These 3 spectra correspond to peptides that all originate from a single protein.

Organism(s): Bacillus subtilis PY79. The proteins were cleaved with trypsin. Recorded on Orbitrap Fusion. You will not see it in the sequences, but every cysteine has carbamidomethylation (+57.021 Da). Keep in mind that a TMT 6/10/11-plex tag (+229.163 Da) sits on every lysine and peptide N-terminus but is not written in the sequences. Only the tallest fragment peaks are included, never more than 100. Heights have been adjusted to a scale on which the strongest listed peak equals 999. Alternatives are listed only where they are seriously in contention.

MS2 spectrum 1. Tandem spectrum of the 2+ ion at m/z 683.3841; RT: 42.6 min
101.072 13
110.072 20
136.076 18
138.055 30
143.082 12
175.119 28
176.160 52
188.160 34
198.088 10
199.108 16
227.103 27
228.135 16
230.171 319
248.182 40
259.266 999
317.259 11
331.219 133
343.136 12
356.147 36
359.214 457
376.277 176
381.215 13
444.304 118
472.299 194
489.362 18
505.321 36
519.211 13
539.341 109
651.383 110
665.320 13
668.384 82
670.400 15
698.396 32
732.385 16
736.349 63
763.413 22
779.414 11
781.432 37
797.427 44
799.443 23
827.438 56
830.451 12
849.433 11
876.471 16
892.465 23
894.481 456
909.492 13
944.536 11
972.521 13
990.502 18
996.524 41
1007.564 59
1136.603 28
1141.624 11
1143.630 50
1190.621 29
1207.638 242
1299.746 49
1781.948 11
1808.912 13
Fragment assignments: Y immonium = 136.08, PE-CO internal = 199.11, PE internal = 227.10, tag ion = 230.17, a1 = 331.22, PEE internal = 356.15, b1 = 359.21, y1 = 376.28, a2 = 444.30, b2 = 472.30, PEEY internal = 519.21, y2 = 539.34, y3 = 668.38, a4 = 670.40, b4 = 698.40, y4-H2O = 779.41, y4 = 797.43, a5 = 799.44, b5 = 827.44, y5-H2O = 876.47, y5 = 894.48, b6 = 990.50, y6 = 1007.56
Matches:
- EIPEEYK (99%)

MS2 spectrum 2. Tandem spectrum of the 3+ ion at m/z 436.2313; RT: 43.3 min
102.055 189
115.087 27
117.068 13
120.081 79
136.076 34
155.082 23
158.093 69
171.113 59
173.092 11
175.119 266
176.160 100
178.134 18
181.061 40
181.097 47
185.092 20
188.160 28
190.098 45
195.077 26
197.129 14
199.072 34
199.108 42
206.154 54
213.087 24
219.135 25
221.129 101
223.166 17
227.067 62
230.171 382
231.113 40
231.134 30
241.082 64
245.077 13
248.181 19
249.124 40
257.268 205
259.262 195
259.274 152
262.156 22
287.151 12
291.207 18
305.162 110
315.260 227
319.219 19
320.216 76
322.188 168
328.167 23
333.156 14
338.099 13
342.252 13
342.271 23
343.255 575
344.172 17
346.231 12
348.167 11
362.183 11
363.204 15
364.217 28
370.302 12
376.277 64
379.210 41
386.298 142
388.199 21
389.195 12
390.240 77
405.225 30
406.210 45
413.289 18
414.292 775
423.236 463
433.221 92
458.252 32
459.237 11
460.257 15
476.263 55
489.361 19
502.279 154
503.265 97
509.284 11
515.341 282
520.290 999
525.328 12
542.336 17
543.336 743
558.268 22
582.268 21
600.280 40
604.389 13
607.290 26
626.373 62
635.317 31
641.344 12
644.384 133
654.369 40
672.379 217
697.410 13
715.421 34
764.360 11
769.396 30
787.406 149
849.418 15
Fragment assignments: E immonium = 102.06, F immonium = 120.08, y1-NH3 = 158.09, PT-CO internal = 171.11, y1 = 175.12, PT-H2O internal = 181.10, DP-CO internal = 185.09, PT internal = 199.11, DP internal = 213.09, TF-CO internal = 221.13, ED-H2O internal = 227.07, tag ion = 230.17, TF-H2O internal = 231.11, ED internal = 245.08, TF internal = 249.12, y2-NH3 = 305.16, a1 = 315.26, y2 = 322.19, b1 = 343.26, a2 = 386.30, y3-H2O = 405.23, y3-NH3 = 406.21, b2 = 414.29, y3 = 423.24, y4-H2O = 502.28, y4-NH3 = 503.27, a3 = 515.34, y4 = 520.29, b3-H2O = 525.33, b3 = 543.34, y5 = 635.32, a4 = 644.38, b4-H2O = 654.37, b4 = 672.38, y6 = 764.36, b5-H2O = 769.40, b5 = 787.41
Matches:
- LAEEDPTFR (99%)

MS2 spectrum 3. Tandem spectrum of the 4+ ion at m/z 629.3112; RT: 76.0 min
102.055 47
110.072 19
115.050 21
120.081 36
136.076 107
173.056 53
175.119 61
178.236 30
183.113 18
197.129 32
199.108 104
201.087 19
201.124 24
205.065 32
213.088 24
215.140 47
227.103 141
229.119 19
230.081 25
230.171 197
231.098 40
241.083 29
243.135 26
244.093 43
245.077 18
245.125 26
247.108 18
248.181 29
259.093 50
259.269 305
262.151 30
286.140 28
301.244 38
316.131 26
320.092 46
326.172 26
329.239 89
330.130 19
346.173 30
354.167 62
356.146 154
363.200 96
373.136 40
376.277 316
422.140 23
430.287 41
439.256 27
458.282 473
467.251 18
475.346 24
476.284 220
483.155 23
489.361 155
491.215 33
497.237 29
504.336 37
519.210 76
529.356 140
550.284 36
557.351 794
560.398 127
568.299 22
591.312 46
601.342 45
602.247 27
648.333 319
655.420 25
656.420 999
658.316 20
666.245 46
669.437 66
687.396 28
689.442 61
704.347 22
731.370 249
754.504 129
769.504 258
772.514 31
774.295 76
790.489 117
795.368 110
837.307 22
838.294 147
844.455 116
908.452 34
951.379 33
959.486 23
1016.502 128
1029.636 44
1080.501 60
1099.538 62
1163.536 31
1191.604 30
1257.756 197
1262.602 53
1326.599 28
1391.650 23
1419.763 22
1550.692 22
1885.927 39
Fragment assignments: E immonium = 102.06, Y immonium = 136.08, GD internal = 173.06, y1 = 175.12, IT-H2O internal = 197.13, PE-CO internal = 199.11, EV-CO internal = 201.12, M[+15.9949]G internal = 205.07, IT internal = 215.14, PE internal = 227.10, EV internal = 229.12, tag ion = 230.17, EE-CO internal = 231.10, EE-H2O internal = 241.08, y2-NH3 = 245.13, EE internal = 259.09, y2 = 262.15, GDI internal = 286.14, a1 = 301.24, M[+15.9949]GD internal = 320.09, b1 = 329.24, y3-NH3 = 346.17, PEE internal = 356.15, y3 = 363.20, a2 = 430.29, VIPE internal = 439.26, b2 = 458.28, y4 = 476.28, YM[+15.9949]GD internal = 483.16, PEEY internal = 519.21, a3 = 529.36, b3 = 557.35, y5 = 591.31, y6 = 648.33, b4 = 656.42, PEEYM[+15.9949] internal = 666.25, y7-CH4SO = 731.37, b5 = 769.50, y7 = 795.37, y8-CH4SO = 844.46, y8 = 908.45, y9-CH4SO = 959.49, y10-CH4SO = 1016.50, y10 = 1080.50, y11-CH4SO = 1163.54, y12-CH4SO = 1326.60
Matches:
- VEVVIPEEYM[+15.9949]GDIM[+15.9949]GDITSR (99%)

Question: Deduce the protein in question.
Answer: Elongation factor G (fusA, P80868).

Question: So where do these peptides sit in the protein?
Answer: EIPEEYK (198-204), LAEEDPTFR (429-437), VEVVIPEEYMGDIMGDITSR (606-625).

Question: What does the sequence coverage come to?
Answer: 36 out of 692 residues (5%).